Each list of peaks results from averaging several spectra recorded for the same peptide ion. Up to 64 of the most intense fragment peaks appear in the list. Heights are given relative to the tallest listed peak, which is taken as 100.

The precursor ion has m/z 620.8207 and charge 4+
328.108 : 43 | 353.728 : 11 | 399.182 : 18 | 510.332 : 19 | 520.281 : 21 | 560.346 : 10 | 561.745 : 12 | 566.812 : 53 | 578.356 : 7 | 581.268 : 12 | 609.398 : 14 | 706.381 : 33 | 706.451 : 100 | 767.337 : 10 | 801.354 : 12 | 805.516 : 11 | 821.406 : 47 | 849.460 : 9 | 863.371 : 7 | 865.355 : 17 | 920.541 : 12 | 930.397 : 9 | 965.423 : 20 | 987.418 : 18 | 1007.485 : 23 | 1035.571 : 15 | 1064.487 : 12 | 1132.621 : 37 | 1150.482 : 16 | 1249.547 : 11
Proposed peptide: GEVTGHWYGYVVPDDVPVLLHK (0.99)
Modifications: none | Calculated monoisotopic mass: 2479.2536 Da | Bonds covered: 13 of 21 | Order not fixed by the main ion series: G1-H6, L19-K22
Ions assigned: 328.108 is int(PDD) | 353.728 is y6 2+ | 510.332 is y4 | 560.346 is int(PVLLH) | 566.812 is y10 2+ | 581.268 is b6 | 609.398 is y5 | 706.451 is y6 | 767.337 is b7 | 805.516 is y7 | 920.541 is y8 | 930.397 is b8 | 987.418 is b9 | 1035.571 is y9 | 1132.621 is y10 | 1150.482 is b10 | 1249.547 is b11

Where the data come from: Species sampled: Zea mays. The data were collected using CID fragmentation.